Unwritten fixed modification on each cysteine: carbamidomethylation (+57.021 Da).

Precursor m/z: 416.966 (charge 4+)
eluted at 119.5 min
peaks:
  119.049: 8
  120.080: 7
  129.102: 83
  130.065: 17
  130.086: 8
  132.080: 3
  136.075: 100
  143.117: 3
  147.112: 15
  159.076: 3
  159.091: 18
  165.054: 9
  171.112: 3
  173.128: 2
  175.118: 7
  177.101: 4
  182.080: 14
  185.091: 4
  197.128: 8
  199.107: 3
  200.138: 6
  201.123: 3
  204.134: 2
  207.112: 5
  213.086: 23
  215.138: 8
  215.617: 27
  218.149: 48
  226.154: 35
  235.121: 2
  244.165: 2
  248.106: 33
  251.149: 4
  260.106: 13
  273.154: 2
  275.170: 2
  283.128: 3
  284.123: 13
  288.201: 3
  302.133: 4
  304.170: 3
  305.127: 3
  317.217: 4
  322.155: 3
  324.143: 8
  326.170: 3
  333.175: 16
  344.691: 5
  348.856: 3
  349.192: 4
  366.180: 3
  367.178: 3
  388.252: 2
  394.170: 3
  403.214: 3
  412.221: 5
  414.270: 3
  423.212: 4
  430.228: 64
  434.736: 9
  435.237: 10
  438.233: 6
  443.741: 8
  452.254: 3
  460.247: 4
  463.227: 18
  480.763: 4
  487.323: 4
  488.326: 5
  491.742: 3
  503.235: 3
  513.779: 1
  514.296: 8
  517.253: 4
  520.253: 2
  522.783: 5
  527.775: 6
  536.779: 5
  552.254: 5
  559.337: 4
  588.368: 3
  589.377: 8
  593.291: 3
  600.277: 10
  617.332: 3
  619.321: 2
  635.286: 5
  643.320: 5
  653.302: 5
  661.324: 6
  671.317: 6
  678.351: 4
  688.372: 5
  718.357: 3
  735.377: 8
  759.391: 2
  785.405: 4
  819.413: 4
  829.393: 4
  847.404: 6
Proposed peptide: PKPDIHPTWYPDAK (prob. 0.99)
PTMs: none
Chemical formula: C79H113N19O21
Explained intensity: 62%
Identified fragments: {"147.112": "y1", "218.149": "y2", "333.175": "y3", "430.228": "y4", "215.617": "y4(2+)", "593.291": "y5", "226.154": "b2", "438.233": "b4", "688.372": "b6", "344.691": "b6(2+)", "443.741": "b8(2+)", "536.779": "b9(2+)", "129.102": "y1-H2O", "130.086": "y1-NH3", "200.138": "y2-H2O", "201.123": "y2-NH3", "412.221": "y4-H2O", "434.736": "b8-H2O(2+)", "527.775": "b9-H2O(2+)", "171.112": "int PT-CO", "185.091": "int PD-CO", "199.107": "int PT", "213.086": "int PD", "251.149": "int IH", "284.123": "int PDA", "326.170": "int PDI", "463.227": "int PDIH", "661.324": "int PDIHPT", "136.075": "Imm-Y", "159.091": "Imm-W", "435.237": "b8-H2O(2+) isotope"}

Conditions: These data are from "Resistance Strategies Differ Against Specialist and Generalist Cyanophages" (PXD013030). Conditions of this sample: organism: Synechococcus; treatment: cyanophage infection. Digestion was done with trypsin. Instrument = Q Exactive; fragmentation = HCD.